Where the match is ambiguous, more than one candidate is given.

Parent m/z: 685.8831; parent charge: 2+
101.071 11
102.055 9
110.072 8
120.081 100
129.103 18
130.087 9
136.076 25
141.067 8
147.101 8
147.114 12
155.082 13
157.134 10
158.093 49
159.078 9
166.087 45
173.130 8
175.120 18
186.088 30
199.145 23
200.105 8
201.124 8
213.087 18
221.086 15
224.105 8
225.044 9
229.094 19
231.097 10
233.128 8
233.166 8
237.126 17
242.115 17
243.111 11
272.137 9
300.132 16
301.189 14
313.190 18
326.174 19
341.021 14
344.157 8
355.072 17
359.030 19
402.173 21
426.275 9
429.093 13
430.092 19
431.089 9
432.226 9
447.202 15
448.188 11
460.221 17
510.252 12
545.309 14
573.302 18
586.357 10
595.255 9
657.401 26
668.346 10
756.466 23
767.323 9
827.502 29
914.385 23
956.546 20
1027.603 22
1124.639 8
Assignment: ETLAEAVAATLGPK
Match confidence: 0.99
Also possible: nothing close
PTMs: none; Theoretical neutral mass: 1369.7453 Da; Cleavages seen: 8 of 13; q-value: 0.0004; Protein's organism: Saccharomyces cerevisiae; Observed mass: 1369.752 Da; Specificity: one end was not made by the enzyme; Residues the ladder does not order: E1-T2, L3-A4, A9-L11, G12-P13
What each peak is:
| m/z | ion |
|---|---|
| 827.502 | y9 |
| 657.401 | y7 |
| 756.466 | y8 |
| 956.546 | y10 |
| 326.174 | b3-18 |
| 129.103 | y1-18 |
| 213.087 | b2-18 |
| 301.189 | y3 |
| 147.114 | y1 |
| 586.357 | y6 |
| 231.097 | b2 |
| 102.055 | a1 |
| 130.087 | y1-17 |

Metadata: This sample is of Saccharomyces cerevisiae origin. Sample conditions: material: mitochondria; genotype: wild type; method: Orbitrap Exploris 480, DDA positive mode. Cleaved with trypsin. Acquired with HCD fragmentation.